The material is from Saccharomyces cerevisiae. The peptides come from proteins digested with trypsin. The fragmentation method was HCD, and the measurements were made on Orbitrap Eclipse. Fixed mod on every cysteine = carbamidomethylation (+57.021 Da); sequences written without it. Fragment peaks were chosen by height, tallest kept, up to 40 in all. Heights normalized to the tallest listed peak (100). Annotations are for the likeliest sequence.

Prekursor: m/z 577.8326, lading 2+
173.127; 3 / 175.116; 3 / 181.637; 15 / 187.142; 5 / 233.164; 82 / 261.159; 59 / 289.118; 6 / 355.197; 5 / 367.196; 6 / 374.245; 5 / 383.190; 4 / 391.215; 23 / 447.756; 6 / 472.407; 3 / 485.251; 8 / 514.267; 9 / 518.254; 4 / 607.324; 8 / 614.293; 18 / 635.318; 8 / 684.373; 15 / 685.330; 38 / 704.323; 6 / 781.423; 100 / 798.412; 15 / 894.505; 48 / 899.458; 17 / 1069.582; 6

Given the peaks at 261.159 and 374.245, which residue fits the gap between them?
It works out to 113.086, which fits leucine or isoleucine (L/I) (residue mass 113.084).

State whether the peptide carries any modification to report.
No, none.

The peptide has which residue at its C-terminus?
The residue is lysine (K).

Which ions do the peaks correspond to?
367.196 → y3
514.267 → y4
684.373 → y6
781.423 → y7
391.215 → y7²⁺
894.505 → y8
447.756 → y8²⁺
261.159 → b2
374.245 → b3
233.164 → a2
635.318 → int. PGLFGY

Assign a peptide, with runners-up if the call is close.
FILPGLFGYK
How sure: secure
Also possible: -